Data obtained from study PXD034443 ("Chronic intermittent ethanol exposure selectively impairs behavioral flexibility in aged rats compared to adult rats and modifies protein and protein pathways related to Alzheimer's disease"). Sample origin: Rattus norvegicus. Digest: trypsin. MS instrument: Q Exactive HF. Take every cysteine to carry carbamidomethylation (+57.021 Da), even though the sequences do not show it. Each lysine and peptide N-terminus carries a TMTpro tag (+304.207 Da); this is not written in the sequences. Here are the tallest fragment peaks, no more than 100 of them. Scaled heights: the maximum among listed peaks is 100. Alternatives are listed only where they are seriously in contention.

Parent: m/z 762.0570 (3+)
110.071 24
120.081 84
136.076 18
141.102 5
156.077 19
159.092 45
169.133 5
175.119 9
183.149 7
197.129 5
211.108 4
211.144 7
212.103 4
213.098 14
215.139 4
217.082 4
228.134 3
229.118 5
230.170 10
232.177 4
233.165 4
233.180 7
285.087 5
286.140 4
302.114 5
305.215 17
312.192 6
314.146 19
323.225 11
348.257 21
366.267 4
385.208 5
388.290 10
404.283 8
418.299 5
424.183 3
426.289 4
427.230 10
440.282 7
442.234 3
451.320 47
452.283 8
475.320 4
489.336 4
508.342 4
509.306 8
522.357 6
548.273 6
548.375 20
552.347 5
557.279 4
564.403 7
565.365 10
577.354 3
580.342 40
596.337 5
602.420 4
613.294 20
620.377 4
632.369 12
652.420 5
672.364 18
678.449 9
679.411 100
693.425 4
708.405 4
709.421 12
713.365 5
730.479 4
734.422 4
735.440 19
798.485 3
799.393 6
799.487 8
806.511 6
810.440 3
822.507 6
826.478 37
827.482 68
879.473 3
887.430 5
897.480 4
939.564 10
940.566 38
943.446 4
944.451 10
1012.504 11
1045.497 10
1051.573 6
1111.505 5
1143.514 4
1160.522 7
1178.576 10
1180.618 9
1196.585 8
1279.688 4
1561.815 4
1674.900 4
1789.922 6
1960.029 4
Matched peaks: 110.071 = imm. H | 120.081 = imm. F | 156.077 = y1 | 159.092 = imm. W | 213.098 = y2 | 228.134 = int GAV | 286.140 = int VGE | 305.215 = intact tag | 314.146 = y3 | 427.230 = y4 | 452.283 = b1 | 509.306 = b2 | 552.347 = a3 | 580.342 = b3 | 613.294 = y6 | 679.411 = b4 | 798.485 = a5 | 799.393 = y8 | 826.478 = b5 | 939.564 = b6 | 943.446 = y10
Rank 1: FGAVFLWDTGSSVGEITGH (99%)
Modified residues: only the fixed ones
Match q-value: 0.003
Protein's organism: Rattus norvegicus
Observed mass: 2283.149 Da
Residues the ladder does not order: W7-T9, G10-S11, S12-V13, G14-E15